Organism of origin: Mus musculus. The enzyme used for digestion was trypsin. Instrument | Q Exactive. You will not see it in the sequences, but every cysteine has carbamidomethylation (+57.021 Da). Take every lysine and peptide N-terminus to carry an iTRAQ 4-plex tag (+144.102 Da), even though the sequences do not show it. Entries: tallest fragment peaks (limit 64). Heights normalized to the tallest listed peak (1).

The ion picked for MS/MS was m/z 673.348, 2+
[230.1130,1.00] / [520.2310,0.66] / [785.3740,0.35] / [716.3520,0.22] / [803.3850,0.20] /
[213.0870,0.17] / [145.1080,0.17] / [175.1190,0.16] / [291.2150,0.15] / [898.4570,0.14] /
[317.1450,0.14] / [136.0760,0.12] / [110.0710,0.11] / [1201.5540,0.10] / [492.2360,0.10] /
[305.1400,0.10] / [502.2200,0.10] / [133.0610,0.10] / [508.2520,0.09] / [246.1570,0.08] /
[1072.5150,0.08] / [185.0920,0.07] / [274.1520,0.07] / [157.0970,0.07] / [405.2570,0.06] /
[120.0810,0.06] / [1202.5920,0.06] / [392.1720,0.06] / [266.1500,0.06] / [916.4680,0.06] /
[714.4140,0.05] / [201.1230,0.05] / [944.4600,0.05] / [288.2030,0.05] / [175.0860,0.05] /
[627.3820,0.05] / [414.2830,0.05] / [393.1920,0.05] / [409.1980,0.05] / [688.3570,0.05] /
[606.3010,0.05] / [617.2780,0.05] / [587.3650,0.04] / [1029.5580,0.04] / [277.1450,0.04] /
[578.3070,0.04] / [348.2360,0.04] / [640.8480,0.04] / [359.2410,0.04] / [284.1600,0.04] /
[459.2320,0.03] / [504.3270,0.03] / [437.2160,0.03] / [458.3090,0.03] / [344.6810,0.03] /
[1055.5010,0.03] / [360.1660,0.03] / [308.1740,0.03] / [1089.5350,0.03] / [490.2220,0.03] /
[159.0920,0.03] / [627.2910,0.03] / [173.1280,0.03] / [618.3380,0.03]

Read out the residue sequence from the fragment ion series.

The precursor sits at m/z 673.348 with charge 2+, so the neutral mass is 1344.681 Da.

Start at 19.018 (water plus a proton) and follow the y series from the C-terminus:
y1 133.0610: +114.0432 = N
y2 230.1130: +97.0520 = P
y3 317.1450: +87.0320 = S
Gap between the last y ion and the whole peptide (MH+): 1028.54 = an unread stretch

Series: b; read from: N-terminus; start: a proton (1.007):
b1 305.1400: +304.1327 = C(+57.02) with the terminal +144.10
b2 392.1720: +87.0320 = S
b3 520.2310: +128.0590 = Q
b4 617.2780: +97.0470 = P
b5 716.3520: +99.0740 = V
b6 803.3850: +87.0330 = S
b7 916.4680: +113.0830 = L/I
b8 1029.5580: +113.0900 = L/I
Delta (MH+ - H2O - last b): 298.12 = an unread stretch

Match = CSQPVSILSPN, mass (calc.) = 1344.683 Da. Caveat: nothing in these steps tells L from I.

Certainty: secure
Annotation: {"133.0610": "y1", "230.1130": "y2", "317.1450": "y3", "305.1400": "b1", "392.1720": "b2", "520.2310": "b3", "617.2780": "b4", "716.3520": "b5", "803.3850": "b6", "916.4680": "b7", "1029.5580": "b8", "213.0870": "y2-NH3", "502.2200": "b3-H2O", "785.3740": "b6-H2O", "898.4570": "b7-H2O", "277.1450": "a1", "492.2360": "a3", "688.3570": "a5", "157.0970": "int SP-CO", "173.1280": "int SI-CO", "185.0920": "int SP", "201.1230": "int SI", "266.1500": "int PVS-H2O", "284.1600": "int PVS", "145.1080": "intact tag"}